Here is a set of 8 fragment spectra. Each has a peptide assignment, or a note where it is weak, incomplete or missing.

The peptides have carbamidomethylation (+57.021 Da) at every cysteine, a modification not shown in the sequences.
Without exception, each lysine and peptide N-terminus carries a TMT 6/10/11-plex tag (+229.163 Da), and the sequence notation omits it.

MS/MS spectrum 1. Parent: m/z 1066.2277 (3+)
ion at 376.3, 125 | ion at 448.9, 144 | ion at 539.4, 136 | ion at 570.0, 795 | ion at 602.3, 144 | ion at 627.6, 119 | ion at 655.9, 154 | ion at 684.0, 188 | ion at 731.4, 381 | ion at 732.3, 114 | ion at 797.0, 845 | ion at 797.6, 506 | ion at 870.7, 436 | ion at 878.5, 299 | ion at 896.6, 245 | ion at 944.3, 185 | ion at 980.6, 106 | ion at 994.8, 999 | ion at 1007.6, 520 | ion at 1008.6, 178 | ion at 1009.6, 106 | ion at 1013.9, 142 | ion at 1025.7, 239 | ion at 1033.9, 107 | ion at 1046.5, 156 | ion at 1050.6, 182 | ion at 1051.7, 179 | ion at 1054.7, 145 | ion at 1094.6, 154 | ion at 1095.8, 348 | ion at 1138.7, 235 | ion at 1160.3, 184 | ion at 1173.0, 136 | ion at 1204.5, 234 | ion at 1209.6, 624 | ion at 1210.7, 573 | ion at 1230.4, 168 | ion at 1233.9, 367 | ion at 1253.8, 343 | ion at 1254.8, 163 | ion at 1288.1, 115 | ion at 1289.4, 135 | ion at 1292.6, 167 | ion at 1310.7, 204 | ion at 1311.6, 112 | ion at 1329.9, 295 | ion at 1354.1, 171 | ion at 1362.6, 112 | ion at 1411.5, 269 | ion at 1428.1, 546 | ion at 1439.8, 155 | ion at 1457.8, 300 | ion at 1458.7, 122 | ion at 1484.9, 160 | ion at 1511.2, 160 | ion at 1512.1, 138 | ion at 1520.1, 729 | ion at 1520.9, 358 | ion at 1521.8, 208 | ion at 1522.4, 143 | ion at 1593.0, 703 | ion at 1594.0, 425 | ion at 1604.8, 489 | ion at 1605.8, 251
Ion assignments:
y1	376.3
y2	539.4
y3	896.6
y3++	448.9
y4	1025.7
y5	1138.7
y5++	570.0
y6	1253.8
y6++	627.6
y7++	684.0
y9	1593.0
y9++	797.0
y10++	870.7
y11++	944.3
y12++	994.8
y14++	1095.8
y15++	1160.3
y16++	1233.9
y18++	1362.6
y19++	1428.1
b3	602.3
b4	731.4
b5	878.5
b6	1007.6
b7	1094.6
b8	1209.6
b9	1310.7
b10	1457.8
b11	1604.8
b18++	1329.9
b19++	1411.5
y17-H2O++	1289.4
b9-H2O	1292.6
b10-H2O	1439.8
b4 13C	732.3
b6 13C	1008.6
b8 13C	1210.7
y6 13C	1254.8
b9 13C	1311.6
b10 13C	1458.7
y9 13C	1594.0
b11 13C	1605.8
Leading candidate: IMQEFESDTFFPEIDLEKYK (high, 99%)

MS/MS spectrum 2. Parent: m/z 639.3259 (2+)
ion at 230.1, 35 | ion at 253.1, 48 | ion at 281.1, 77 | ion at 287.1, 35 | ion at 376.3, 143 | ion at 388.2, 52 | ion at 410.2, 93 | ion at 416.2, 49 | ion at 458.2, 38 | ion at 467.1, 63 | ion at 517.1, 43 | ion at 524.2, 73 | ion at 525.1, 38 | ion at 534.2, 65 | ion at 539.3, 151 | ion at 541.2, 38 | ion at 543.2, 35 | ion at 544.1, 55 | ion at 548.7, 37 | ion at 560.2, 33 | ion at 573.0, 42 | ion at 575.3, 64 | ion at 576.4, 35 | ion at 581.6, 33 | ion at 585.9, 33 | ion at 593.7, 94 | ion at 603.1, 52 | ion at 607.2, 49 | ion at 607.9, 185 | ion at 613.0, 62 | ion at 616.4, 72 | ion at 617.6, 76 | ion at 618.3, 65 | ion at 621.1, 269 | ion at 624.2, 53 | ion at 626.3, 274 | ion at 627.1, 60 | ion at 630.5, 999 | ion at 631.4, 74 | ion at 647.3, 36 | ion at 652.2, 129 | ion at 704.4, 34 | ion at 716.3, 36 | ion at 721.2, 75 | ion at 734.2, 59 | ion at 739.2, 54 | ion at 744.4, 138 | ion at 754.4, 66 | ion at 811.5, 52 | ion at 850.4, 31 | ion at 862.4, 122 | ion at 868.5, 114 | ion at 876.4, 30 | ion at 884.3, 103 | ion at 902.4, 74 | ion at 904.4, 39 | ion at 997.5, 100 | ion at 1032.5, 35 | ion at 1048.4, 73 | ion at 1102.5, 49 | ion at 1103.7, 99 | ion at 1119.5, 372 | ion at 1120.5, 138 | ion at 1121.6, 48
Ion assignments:
y4	534.2
y5	647.3
y6	734.2
y7	862.4
b1	287.1
b2	416.2
b5	744.4
b6	904.4
b7	1032.5
b8	1103.7
a2	388.2
precursor-H2O++	630.5
Leading candidate: GEQSICQAR (high, 99%)

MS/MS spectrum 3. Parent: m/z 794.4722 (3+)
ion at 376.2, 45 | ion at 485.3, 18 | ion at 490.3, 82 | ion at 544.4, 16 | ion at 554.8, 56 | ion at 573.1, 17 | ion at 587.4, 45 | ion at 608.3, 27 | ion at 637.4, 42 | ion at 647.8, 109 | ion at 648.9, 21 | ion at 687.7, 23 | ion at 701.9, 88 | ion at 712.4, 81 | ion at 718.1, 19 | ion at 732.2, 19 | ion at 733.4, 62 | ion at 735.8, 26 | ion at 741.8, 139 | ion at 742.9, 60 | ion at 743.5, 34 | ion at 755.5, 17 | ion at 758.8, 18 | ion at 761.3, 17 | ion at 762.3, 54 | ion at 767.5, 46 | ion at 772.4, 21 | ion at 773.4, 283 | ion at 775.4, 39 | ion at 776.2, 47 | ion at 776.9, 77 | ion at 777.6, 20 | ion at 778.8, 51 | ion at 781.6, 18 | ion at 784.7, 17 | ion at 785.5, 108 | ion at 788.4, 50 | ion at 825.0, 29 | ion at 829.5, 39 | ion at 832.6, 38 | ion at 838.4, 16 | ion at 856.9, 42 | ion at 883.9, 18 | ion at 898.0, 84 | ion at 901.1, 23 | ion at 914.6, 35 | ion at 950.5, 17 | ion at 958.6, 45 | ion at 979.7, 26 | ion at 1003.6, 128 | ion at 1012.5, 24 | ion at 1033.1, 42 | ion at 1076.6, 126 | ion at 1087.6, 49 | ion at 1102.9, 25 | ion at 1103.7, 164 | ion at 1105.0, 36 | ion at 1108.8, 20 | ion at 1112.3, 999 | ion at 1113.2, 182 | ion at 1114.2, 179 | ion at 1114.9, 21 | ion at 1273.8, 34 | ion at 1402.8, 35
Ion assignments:
y1	376.2
y2	733.4
y3	832.6
y4	979.7
y4++	490.3
y5	1108.8
y5++	554.8
y7++	647.8
y8++	712.4
y9++	776.9
y11++	898.0
b1	587.4
b3	829.5
b4	958.6
b5	1087.6
b7	1273.8
b7++	637.4
b8	1402.8
b8++	701.9
b9++	775.4
b10++	825.0
b11++	1003.6
Leading candidate: KLEEEGEEFVKK (high, 99%)

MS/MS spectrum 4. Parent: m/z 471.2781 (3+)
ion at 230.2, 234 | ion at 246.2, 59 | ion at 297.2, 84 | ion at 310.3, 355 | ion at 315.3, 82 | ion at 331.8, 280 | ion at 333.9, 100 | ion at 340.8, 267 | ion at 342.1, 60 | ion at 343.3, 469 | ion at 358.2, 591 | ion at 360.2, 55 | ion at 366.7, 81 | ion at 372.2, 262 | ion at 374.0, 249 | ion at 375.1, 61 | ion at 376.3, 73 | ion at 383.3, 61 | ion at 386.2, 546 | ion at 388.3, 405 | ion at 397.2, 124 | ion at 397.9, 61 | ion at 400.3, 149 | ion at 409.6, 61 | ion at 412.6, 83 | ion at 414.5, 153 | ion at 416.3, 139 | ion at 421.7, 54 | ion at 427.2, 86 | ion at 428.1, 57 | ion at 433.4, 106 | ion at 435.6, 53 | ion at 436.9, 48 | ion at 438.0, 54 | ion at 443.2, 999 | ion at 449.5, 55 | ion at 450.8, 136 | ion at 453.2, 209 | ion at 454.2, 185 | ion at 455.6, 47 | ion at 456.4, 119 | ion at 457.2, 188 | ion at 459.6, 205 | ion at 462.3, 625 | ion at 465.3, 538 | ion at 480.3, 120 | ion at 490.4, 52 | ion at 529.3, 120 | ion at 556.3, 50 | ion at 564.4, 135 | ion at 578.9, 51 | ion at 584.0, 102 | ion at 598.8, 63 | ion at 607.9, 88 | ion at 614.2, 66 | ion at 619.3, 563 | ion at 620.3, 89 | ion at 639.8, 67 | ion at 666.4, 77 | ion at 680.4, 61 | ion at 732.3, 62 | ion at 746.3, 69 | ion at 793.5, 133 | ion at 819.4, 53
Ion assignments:
y2	246.2
y5++	310.3
y6	732.3
y6++	366.7
y7	819.4
b1	343.3
b2	480.3
b3++	297.2
b4	680.4
b4++	340.8
b5	793.5
b5++	397.2
b8++	584.0
b2-H2O	462.3
b5-H2O++	388.3
a1	315.3
y5 or b9++	619.3
precursor-H2O+++	465.3
Leading candidate: LHLSLPFEAR (high, 99%)

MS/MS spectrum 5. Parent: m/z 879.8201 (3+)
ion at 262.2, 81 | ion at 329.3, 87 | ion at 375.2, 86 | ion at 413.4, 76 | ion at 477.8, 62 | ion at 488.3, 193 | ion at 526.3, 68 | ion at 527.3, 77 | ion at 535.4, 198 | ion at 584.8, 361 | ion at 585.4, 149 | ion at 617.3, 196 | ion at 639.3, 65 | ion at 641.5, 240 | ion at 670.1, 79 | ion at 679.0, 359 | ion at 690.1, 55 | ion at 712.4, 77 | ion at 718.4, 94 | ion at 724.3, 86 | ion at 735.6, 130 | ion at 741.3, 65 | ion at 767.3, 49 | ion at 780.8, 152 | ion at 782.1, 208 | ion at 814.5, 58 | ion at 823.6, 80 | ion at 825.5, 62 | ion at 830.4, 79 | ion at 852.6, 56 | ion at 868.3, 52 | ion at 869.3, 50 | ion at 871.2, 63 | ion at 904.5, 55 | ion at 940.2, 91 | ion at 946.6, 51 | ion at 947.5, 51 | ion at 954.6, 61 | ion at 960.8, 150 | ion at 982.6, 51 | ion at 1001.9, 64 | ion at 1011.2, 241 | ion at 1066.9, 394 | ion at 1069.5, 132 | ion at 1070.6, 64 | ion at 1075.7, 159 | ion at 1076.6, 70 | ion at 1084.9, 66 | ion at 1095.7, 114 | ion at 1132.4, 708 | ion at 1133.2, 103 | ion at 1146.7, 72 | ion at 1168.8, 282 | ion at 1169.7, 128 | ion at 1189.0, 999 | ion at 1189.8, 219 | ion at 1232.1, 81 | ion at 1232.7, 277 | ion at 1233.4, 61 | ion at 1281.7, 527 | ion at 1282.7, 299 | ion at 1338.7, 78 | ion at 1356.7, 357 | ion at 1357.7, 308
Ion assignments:
y2	262.2
y3	375.2
y4	488.3
y5	617.3
y6	718.4
y8	946.6
y10	1146.7
y12	1356.7
y12++	679.0
y13++	735.6
b1	329.3
b3	527.3
b5	712.4
b6	825.5
b8	1069.5
b8++	535.4
b9	1168.8
b9++	584.8
b10	1281.7
b10++	641.5
b11++	690.1
b13++	782.1
b16++	960.8
b17++	1011.2
b19++	1132.4
b20++	1189.0
b21++	1232.1
y7-NH3	814.5
b18-H2O++	1066.9
b18++ or y9	1075.7
b8 13C	1070.6
b9 13C	1169.7
b10 13C	1282.7
y12 13C	1357.7
Leading candidate: VPTANLEDVLPLAEDLTEILSR (high, 99%)

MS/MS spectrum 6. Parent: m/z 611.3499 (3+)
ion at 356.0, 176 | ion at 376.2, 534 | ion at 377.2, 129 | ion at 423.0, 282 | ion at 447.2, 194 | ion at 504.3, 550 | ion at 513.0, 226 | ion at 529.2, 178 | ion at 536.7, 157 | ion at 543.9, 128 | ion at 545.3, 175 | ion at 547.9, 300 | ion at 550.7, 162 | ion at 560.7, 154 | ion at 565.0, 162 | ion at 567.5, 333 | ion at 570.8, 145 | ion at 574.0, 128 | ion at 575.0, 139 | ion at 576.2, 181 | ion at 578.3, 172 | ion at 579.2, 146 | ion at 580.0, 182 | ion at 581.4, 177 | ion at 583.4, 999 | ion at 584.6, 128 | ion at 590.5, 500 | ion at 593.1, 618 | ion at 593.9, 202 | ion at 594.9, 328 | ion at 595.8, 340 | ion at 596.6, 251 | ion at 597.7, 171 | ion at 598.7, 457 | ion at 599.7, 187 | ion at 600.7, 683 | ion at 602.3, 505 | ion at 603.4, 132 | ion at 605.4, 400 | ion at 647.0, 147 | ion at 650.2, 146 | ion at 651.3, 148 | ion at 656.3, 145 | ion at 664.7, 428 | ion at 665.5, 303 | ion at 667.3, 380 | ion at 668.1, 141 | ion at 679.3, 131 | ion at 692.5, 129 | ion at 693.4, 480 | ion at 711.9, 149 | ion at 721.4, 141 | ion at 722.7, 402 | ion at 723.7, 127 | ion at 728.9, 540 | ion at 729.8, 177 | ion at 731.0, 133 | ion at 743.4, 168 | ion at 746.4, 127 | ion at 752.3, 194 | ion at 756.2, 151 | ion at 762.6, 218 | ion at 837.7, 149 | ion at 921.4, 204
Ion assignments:
y1	376.2
y2	447.2
y3	504.3
y4	667.3
b8++	547.9
b9++	583.4
b10++	664.7
b11++	693.4
b12++	728.9
y5-NH3	721.4
precursor-H2O+++	605.4
y1 13C	377.2
y4 13C	668.1
Leading candidate: YSALILGM(+15.99)AYGAK (fairly high, 90%)

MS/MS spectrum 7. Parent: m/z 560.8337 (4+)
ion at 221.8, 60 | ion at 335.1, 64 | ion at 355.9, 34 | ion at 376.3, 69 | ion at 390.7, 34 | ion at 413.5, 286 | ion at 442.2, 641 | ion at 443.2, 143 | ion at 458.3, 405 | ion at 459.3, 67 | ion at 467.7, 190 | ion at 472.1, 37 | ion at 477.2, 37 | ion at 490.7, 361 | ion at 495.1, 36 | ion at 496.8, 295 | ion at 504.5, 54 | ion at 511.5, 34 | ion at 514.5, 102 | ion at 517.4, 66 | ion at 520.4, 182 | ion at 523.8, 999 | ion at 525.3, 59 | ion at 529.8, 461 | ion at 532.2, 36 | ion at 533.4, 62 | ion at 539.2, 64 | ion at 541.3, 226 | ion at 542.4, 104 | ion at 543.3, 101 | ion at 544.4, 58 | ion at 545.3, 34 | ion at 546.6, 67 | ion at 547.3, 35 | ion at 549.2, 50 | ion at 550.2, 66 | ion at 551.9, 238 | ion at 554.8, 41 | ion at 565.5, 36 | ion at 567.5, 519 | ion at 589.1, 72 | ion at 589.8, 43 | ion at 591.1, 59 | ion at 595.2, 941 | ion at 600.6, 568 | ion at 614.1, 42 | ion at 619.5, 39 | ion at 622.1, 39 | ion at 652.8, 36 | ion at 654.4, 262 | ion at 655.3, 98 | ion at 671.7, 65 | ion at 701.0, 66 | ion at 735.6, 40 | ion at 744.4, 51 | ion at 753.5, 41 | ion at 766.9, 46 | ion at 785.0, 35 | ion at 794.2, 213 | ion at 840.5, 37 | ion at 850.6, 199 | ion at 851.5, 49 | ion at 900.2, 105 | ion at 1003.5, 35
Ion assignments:
y4	442.2
y5	541.3
y6	654.4
y7	753.5
y8	840.5
y9	1003.5
y12++	766.9
y14+++	595.2
b2	458.3
b8++	701.0
b8+++	467.7
b9++	744.4
b9+++	496.8
b10++	794.2
b10+++	529.8
b11++	850.6
b11+++	567.5
b12++	900.2
b12+++	600.6
y4 13C	443.2
b2 13C	459.3
y5 13C	542.4
y6 13C	655.3
Leading candidate: IDLHKGDYSVLVPGLR (high, 99%)

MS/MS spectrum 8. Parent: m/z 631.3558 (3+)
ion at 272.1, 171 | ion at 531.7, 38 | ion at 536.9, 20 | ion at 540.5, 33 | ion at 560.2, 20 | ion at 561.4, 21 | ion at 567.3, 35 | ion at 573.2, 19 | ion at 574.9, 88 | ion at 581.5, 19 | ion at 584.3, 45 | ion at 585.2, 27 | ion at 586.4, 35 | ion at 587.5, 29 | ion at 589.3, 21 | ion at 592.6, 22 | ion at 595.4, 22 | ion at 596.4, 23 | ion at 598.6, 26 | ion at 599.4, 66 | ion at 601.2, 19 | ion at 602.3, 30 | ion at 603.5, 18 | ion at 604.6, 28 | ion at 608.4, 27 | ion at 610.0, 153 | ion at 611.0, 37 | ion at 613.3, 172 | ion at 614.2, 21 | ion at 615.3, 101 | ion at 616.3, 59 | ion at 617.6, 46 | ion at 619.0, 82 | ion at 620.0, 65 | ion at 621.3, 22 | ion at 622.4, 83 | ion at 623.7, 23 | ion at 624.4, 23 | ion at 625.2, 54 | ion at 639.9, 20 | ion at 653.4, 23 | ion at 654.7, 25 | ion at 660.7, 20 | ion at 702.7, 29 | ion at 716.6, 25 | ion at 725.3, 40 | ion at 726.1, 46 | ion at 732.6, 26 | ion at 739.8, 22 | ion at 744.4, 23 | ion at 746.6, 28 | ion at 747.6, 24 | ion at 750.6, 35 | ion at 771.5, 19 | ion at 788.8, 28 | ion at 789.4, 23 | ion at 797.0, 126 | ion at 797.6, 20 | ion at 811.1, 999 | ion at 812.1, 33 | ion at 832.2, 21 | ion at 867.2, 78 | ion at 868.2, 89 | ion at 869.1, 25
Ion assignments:
y2	272.1
y7	725.3
b3	653.4
b13++	811.1
Leading candidate: YFLTAVSRPGLGEPR (medium, 75%)

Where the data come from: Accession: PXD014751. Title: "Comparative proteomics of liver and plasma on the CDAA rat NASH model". The sample was sourced from Rattus norvegicus. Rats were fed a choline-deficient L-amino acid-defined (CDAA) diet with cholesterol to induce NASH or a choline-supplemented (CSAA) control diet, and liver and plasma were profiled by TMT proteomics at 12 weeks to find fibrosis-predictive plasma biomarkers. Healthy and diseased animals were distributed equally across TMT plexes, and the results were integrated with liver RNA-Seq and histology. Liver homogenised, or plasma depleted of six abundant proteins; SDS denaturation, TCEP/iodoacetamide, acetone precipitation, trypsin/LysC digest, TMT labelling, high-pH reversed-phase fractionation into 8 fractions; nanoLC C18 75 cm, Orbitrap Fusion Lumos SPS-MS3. Conditions of this sample: strain: Han Wistar (RjHan:WI); time: 12 weeks on diet; diet: CDAA and CSAA animals mixed in one TMT plex. Cleaved with trypsin. Mass spectrometer: Orbitrap Fusion Lumos. Fragmentation method: CID. The fragment scans are low resolution (about ±0.5 m/z).